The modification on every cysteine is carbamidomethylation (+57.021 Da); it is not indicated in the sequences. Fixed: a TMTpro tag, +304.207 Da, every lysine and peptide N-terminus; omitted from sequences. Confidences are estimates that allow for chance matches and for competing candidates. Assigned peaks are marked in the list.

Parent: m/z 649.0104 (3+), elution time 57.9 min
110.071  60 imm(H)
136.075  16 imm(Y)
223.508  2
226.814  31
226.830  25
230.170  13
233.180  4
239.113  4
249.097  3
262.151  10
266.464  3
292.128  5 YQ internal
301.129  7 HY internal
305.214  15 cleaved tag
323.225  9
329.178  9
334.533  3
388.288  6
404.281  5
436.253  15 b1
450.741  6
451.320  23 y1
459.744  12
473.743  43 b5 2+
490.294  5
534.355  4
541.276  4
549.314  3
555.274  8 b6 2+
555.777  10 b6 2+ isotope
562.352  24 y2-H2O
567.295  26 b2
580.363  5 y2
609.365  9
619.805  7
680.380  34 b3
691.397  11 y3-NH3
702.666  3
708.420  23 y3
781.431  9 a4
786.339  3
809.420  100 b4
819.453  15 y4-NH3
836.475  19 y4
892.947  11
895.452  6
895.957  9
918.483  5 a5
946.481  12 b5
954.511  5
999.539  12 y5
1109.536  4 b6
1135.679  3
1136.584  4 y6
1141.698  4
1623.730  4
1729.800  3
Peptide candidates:
1) MMLEHYQQT[Formyl]K (90%)
Modifications: formylation on T9
Chemical formula: C73[13C]14H139N17[15N]4O24S2
Theoretical neutral mass: 1944.0094 Da
Precursor mass error: -0.0 ppm
Share of listed intensity explained: 69%
Backbone bonds with an ion: 9 of 9
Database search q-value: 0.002
Precursor neutral mass: 1944.009 Da
Residues the ladder does not order: none

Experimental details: Proteolysis was carried out with trypsin. Mass spectrometer: Orbitrap Fusion Lumos.